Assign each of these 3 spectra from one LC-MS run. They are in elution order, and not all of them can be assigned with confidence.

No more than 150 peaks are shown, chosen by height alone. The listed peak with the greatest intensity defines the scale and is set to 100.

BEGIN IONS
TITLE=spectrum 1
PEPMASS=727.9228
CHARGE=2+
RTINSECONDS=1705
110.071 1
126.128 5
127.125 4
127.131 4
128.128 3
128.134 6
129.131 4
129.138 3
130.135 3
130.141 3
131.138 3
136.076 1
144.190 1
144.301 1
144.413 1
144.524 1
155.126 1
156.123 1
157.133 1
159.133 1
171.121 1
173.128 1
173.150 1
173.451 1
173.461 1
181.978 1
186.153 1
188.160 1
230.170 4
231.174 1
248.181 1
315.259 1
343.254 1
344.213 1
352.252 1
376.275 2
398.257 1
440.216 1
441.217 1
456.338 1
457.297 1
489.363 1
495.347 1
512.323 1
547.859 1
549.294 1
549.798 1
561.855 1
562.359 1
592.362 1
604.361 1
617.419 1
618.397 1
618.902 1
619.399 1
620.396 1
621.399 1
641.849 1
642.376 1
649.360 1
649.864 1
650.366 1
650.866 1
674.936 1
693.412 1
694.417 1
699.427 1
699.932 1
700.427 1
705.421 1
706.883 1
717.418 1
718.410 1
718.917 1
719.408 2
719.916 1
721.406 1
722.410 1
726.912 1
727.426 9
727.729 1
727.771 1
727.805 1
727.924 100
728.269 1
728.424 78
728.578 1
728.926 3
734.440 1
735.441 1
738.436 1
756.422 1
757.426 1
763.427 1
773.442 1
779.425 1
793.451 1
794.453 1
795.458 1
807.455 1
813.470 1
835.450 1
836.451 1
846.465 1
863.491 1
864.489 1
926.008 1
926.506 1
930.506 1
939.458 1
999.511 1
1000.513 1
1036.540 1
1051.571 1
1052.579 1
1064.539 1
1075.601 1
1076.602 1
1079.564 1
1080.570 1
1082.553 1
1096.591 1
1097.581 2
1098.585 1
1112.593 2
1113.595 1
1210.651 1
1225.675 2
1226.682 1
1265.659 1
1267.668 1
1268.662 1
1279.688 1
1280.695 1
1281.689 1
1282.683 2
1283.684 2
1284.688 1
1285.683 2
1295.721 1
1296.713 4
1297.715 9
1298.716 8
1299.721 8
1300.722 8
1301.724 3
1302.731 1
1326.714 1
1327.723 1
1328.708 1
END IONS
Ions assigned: none made
Possible peptides: no peptide assigned

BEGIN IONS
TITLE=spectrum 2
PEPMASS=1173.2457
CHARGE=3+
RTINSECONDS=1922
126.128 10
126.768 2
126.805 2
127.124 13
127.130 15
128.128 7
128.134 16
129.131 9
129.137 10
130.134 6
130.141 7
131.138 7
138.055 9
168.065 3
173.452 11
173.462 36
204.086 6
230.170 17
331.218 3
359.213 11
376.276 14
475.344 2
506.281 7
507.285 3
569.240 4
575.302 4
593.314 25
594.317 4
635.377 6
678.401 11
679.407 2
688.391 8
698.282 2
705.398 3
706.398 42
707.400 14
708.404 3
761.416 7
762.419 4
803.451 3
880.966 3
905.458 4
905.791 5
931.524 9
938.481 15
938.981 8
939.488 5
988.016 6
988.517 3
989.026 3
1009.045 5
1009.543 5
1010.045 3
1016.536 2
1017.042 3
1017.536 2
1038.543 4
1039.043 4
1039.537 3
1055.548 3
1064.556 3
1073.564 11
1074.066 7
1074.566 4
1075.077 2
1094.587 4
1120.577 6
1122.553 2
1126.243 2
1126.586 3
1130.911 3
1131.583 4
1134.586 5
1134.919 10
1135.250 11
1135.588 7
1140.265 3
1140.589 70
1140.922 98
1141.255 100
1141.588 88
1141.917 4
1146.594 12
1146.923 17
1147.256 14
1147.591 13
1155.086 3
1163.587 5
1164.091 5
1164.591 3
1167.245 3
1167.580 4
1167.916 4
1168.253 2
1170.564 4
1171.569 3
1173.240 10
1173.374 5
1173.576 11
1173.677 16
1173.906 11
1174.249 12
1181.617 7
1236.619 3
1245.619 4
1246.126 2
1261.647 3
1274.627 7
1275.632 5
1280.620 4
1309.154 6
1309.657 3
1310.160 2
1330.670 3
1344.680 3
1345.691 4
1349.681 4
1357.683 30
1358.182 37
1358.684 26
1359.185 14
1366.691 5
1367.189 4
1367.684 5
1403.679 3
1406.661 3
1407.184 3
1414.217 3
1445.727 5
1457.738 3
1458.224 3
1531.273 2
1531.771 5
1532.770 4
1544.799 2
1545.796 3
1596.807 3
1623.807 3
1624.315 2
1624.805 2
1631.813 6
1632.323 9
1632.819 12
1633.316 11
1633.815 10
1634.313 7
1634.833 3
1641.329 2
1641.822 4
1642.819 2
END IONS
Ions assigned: 376.276: y1 | 475.344: y2 | 635.377: y3 | 1122.553: y15++ | 1406.661: y20++ | 359.213: b1 | 506.281: b2 | 593.314: b3 | 706.398: b4 | 803.451: b5 | 1274.627: b9 | 1403.679: b10 | 880.966: b11++ | 938.481: b12++ | 988.016: b13++ | 1038.543: b14++ | 1163.587: b16++ | 761.416: y5-H3PO4 | 931.524: y7-H3PO4 | 1094.587: y8-H3PO4 | 1181.617: y9-H3PO4 | 1344.680: y10-H3PO4 | 1445.727: y11-H3PO4 | 1544.799: y12-H3PO4 | 1009.045: y14-H3PO4++ | 1073.564: y15-H3PO4++ | 1309.154: y19-H3PO4++ | 1357.683: y20-H3PO4++ | 1414.217: y21-H3PO4++ | 1457.738: y22-H3PO4++ | 1531.273: y23-H3PO4++ | 575.302: b3-H2O | 688.391: b4-H2O | 1155.086: b16-NH3++ | 1236.619: b17-NH3++ | 1349.681: b20-H2O++ | 331.218: a1 | 678.401: a4 | 1140.589: p-H3PO4+++ | 1167.245: p-H2O+++ | 1173.240: p+++ | 569.240: PPC(+57.02)VD internal | 698.282: PPC(+57.02)VDE internal | 230.170: whole tag | 126.128: tag reporter | 127.124: tag reporter | 127.130: tag reporter | 128.128: tag reporter | 128.134: tag reporter | 129.131: tag reporter | 129.137: tag reporter | 130.134: tag reporter | 130.141: tag reporter | 131.138: tag reporter | 507.285: b2 isotope | 594.317: b3 isotope | 679.407: a4 isotope | 707.400: b4 isotope | 708.404: b4 2nd isotope | 762.419: y5-H3PO4 isotope | 938.981: b12++ isotope | 939.488: b12++ 2nd isotope | 988.517: b13++ isotope | 989.026: b13++ 2nd isotope | 1009.543: y14-H3PO4++ isotope | 1010.045: y14-H3PO4++ 2nd isotope | 1039.043: b14++ isotope | 1039.537: b14++ 2nd isotope | 1074.066: y15-H3PO4++ isotope | 1074.566: y15-H3PO4++ 2nd isotope | 1075.077: y15-H3PO4++ 3rd isotope | 1140.922: p-H3PO4+++ isotope | 1141.255: p-H3PO4+++ 2nd isotope | 1141.588: p-H3PO4+++ 3rd isotope | 1164.091: b16++ isotope | 1164.591: b16++ 2nd isotope | 1167.580: p-H2O+++ isotope | 1167.916: p-H2O+++ 2nd isotope | 1168.253: p-H2O+++ 3rd isotope | 1173.576: p+++ isotope | 1173.906: p+++ 2nd isotope | 1174.249: p+++ 3rd isotope | 1275.632: b9 isotope | 1309.657: y19-H3PO4++ isotope | 1310.160: y19-H3PO4++ 2nd isotope | 1345.691: y10-H3PO4 isotope | 1358.182: y20-H3PO4++ isotope | 1358.684: y20-H3PO4++ 2nd isotope | 1359.185: y20-H3PO4++ 3rd isotope | 1531.771: y23-H3PO4++ isotope | 1545.796: y12-H3PO4 isotope
Possible peptides: {"(+229.16)-EFSLPPC(+57.02)VDEK(+229.16)DVTYSYGLGS(+79.97)C(+57.02)VK(+229.16)": "85%", "anything else": "15%"}
Calculated mass: 3516.7166 Da
Matched intensity: 74%
Protein's organism: Homo sapiens

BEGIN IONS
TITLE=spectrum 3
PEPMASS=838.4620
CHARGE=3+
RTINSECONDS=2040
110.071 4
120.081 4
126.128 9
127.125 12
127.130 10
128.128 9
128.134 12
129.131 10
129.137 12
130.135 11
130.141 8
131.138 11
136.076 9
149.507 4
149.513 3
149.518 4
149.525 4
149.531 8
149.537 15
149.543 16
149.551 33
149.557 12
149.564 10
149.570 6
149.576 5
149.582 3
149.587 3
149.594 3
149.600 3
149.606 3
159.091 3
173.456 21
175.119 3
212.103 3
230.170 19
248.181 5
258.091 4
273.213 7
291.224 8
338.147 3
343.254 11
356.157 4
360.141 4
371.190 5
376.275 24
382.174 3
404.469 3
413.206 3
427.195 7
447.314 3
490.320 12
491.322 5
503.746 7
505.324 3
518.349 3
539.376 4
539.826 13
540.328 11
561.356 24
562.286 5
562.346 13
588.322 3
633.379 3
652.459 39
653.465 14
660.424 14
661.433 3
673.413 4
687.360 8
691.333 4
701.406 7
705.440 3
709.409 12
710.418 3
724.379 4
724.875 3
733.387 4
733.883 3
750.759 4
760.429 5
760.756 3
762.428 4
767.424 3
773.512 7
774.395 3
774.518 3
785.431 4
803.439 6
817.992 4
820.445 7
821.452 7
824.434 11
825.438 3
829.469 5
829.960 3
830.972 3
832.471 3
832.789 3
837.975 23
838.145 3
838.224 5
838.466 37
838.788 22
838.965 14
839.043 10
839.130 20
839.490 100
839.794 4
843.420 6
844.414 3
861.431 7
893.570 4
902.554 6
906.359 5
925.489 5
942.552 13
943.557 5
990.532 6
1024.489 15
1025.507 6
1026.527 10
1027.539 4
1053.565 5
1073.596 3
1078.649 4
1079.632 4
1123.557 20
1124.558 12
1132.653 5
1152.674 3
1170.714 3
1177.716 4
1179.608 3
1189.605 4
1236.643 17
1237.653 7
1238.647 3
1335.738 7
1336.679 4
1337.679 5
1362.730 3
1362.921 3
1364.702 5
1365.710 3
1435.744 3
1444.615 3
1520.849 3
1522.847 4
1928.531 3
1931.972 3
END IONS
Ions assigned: 376.275: y1 | 505.324: y2 | 562.346: y3 | 709.409: y4 | 824.434: y5 | 925.489: y6 | 1026.527: y7 | 1189.605: y8 | 1336.679: y9 | 1435.744: y10 | 724.379: y18+++ | 343.254: b1 | 539.376: b3 | 652.459: b4 | 893.570: b7 | 1078.649: b9 | 1177.716: b10 | 832.471: p-H2O+++ | 832.789: p-NH3+++ | 838.466: p+++ | 356.157: PGSN internal | 427.195: PGSNA internal | 120.081: F immonium | 136.076: Y immonium | 230.170: whole tag | 126.128: tag reporter | 127.125: tag reporter | 127.130: tag reporter | 128.128: tag reporter | 128.134: tag reporter | 129.131: tag reporter | 129.137: tag reporter | 130.135: tag reporter | 130.141: tag reporter | 131.138: tag reporter | 653.465: b4 isotope | 710.418: y4 isotope | 825.438: y5 isotope | 1027.539: y7 isotope | 1337.679: y9 isotope
Possible peptides: {"(+229.16)-LPVIPGSNAVFYTTN(+0.98)FGEK(+229.16)": "99%"}
Calculated mass: 2512.3619 Da
Matched intensity: 31%
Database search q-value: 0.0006
Protein's organism: Homo sapiens

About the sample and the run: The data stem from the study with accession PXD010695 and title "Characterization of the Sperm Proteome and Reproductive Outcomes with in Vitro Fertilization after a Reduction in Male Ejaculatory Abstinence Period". Sampled organism(s): Homo sapiens. Conditions of this sample: material: sperm from semen; clinical group: normal. Peptides were generated by digestion with trypsin. Peptides were fragmented with HCD and the spectra were recorded on Orbitrap Fusion.